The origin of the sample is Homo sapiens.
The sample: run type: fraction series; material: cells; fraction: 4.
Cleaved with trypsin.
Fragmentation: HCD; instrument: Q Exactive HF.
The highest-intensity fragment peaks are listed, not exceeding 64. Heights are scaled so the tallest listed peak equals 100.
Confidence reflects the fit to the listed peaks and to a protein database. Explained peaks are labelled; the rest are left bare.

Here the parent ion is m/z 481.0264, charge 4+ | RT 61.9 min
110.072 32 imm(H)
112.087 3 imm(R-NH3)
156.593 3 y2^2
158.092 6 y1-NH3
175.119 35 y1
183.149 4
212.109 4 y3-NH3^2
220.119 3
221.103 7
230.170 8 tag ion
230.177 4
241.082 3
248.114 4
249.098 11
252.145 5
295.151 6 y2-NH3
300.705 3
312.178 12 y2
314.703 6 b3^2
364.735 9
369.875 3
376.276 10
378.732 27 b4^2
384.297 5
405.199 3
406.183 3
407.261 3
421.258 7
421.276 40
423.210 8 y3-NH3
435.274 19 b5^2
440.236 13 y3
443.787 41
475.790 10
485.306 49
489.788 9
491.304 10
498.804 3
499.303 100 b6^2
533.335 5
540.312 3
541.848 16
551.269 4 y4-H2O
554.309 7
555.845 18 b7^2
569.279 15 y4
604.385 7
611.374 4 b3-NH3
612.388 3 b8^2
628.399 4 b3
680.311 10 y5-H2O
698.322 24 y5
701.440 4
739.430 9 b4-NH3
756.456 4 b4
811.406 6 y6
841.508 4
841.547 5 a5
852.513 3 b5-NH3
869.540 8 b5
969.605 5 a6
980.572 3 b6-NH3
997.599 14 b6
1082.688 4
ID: (tmt)-LREQLQLLEEQHR (almost certain)
Mods: a TMT 6/10/11-plex tag on the N-terminus
Molecular formula: C80[13C]4H142N25[15N]O25
Calculated monoisotopic mass: 1920.0744 Da
Cleavages seen: 10 of 12
Stretches of unproven order: L1-E3